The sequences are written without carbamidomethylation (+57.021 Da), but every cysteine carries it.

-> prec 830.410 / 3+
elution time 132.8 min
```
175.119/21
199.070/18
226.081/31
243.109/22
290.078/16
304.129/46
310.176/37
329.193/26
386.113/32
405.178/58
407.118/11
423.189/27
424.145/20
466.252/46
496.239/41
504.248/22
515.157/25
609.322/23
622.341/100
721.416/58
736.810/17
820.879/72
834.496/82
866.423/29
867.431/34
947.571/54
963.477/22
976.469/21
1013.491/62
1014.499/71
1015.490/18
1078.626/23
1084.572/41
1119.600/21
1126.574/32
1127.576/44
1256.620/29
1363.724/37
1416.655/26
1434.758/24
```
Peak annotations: [(175.12, "y1"), (329.19, "y3"), (466.25, "y4"), (622.34, "y6"), (721.42, "y7"), (834.50, "y8"), (947.57, "y9"), (1078.63, "y10"), (1363.72, "y13"), (1434.76, "y14"), (423.19, "b4"), (304.13, "b3-H2O"), (405.18, "b4-H2O"), (504.25, "b5-H2O"), (243.11, "internal AGN")]
Interpretation: SSFTVDCSK[Carbamyl]AGNNMLLVGVHGPR, probability 90%; or [Carbamyl]-SSFTVDCSKAGNNMLLVGVHGPR, probability 5%
The peaks do not settle the modification site.
Monoisotopic mass: 2488.1951 Da | Backbone bonds with an ion: 11 of 22 | Protein: Filamin-A (FLNA, P21333) | Position in protein: 2576-2598 | Neutral mass: 2488.208 Da | Residues the ladder does not order: S1-T4, V5-K9, G11-N13, G18-V19, G21-P22

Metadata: Derived from Homo sapiens. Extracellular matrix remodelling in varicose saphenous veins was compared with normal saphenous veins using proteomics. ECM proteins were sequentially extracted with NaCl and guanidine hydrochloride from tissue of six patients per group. Conditions of this sample: material: saphenous vein tissue; clinical group: varicose vein; extract: 4 M guanidine hydrochloride extract. Digestion of the proteins employed trypsin. Fragmentation was carried out by HCD.